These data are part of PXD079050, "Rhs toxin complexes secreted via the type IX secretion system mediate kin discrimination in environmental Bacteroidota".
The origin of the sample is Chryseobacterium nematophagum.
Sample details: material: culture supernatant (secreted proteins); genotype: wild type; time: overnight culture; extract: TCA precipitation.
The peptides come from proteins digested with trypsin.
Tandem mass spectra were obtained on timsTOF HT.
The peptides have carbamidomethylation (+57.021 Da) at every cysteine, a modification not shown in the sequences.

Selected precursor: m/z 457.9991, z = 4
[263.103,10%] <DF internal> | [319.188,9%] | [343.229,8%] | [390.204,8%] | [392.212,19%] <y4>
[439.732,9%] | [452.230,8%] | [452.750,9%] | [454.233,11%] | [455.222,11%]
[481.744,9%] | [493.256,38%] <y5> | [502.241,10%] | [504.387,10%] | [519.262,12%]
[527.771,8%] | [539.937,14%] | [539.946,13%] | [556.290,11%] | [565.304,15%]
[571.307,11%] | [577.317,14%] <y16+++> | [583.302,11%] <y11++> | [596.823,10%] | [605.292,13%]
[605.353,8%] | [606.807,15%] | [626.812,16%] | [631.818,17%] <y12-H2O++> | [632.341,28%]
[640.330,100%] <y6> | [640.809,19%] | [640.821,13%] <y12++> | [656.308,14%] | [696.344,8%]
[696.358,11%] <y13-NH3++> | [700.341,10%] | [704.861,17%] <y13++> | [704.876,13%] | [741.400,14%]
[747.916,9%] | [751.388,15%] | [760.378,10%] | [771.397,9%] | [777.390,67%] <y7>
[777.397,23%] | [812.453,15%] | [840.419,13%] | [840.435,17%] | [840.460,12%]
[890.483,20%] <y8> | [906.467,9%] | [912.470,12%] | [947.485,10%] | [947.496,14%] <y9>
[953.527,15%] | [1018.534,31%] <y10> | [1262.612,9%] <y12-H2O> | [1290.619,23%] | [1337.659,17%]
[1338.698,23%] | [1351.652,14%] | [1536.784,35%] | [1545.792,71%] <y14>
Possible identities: {"VLAHKDFAGLHFTGSTK": "99%"}
Formula: C84H129N23O23 | Monoisotopic mass: 1827.9632 Da | Precursor mass error: +2.3 ppm | Intensity explained: 42% | Cleavages seen: 12 of 16 | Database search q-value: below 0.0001 | Measured neutral mass: 1827.967 Da | Residues whose order the peaks leave open: L2-A3, G14-K17